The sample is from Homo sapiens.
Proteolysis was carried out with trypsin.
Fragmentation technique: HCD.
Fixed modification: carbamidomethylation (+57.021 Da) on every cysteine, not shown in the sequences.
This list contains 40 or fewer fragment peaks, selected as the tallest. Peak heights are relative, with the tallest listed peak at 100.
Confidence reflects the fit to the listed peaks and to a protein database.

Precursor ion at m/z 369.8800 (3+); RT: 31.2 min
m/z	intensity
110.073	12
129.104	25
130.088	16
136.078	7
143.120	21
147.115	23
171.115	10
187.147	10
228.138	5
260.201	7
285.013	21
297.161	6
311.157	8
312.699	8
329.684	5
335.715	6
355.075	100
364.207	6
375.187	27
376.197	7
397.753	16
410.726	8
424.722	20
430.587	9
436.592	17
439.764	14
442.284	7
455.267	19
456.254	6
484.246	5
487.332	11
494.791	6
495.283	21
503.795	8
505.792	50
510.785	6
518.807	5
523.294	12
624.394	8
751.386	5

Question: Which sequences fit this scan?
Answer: PTN(+0.98)GLHQVLK
ID confidence: very strong, 99%

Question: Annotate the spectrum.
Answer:
ion	m/z
y(9)^2	505.79
b(7)^2	375.19
y(1)-H2O	129.10
y(1)	147.12
b(8)^2	424.72
y(8)^2	455.27
y(1)-NH3	130.09
y(7)^2	397.75
imm(H)	110.07
y(4)	487.33
a(2)	171.12
y(5)	624.39
y(5)^2	312.70
b(6)^2	311.16
y(2)	260.20
a(5)	456.25
p-NH3^3	364.21
int(QV)	228.14
b(5)	484.25